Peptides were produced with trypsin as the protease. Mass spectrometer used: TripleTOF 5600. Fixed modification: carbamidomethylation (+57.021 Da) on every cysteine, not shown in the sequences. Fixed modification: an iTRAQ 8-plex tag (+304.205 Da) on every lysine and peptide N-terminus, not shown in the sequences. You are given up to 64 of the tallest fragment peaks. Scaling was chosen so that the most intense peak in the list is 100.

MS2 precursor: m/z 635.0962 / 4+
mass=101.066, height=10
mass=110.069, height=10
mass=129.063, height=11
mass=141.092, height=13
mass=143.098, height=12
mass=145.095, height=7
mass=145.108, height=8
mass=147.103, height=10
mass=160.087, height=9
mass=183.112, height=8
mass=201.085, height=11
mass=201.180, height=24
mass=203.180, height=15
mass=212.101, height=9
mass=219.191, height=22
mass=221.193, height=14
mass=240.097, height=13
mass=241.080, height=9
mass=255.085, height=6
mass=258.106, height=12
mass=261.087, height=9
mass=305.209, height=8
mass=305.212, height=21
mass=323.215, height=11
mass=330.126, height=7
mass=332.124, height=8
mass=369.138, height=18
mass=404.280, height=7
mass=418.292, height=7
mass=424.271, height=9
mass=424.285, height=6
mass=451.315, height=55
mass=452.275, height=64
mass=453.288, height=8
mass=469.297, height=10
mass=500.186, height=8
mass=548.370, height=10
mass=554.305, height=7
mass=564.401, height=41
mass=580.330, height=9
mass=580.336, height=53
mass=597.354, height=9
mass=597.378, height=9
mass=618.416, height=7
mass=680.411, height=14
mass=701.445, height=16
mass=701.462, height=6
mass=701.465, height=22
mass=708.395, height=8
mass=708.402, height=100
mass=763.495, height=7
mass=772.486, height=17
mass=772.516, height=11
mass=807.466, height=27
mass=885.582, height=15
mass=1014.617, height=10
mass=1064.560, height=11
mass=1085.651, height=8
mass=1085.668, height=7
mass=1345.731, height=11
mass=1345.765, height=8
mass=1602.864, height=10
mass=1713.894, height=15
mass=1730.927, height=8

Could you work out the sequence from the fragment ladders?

A neutral mass of 2536.356 Da follows from the precursor at m/z 635.0962 with charge 4+.

The y series is read from the C-terminus and starts from water plus a proton (19.018):
y1 451.315: +432.297 = K(+304.21)
y2 564.401: +113.086 = L/I
y3 701.462: +137.061 = H
y4 772.486: +71.024 = A
y5 885.582: +113.096 = L/I
y6 1014.617: +129.035 = E
y7 1085.668: +71.051 = A
y? 1345.731: +260.063 = an unassigned stretch
Taking the last y ion from MH+ leaves 1191.63 = an unassigned stretch

Here is the b series, read from the N-terminus and starting from a proton (1.007):
b1 452.275: +451.268 = F with the terminal +304.21
b2 580.336: +128.061 = Q
b3 708.395: +128.059 = Q
b4 807.466: +99.071 = V
b6 1064.560: +257.094 = a gap, perhaps C(+57.02) + P, or E + Q

Given the precursor mass, the b ion at 1064.560 and the y ion at 1345.731 break bonds that are 128.08 apart: Q

These steps get as far as FQQV(257.094 Da)Q(260.063 Da)AELAHLK, leaving the gaps open. I and L are not distinguished.

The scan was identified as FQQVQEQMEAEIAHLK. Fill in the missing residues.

Gap 257.094 -> QE (257.101)
Gap 260.063 -> ME (260.083)
The whole peptide comes to 2536.357 Da, against 2536.356 measured.

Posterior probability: 0.99
Annotated peaks: imm. H = 110.069; internal EA = 201.085; internal QE-H2O = 240.097; internal QE = 258.106; cleaved tag = 305.212; internal EAE = 330.126; internal MEA = 332.124; a1 = 424.285; y1 = 451.315; b1 = 452.275; y2 = 564.401; b2 = 580.336; a3 = 680.411; y3 = 701.462; b3 = 708.395; y4 = 772.486; b4 = 807.466; y5 = 885.582; y6 = 1014.617; b6 = 1064.560; y7 = 1085.668; y9 = 1345.731; y11 = 1602.864; y12-NH3 = 1713.894; y12 = 1730.927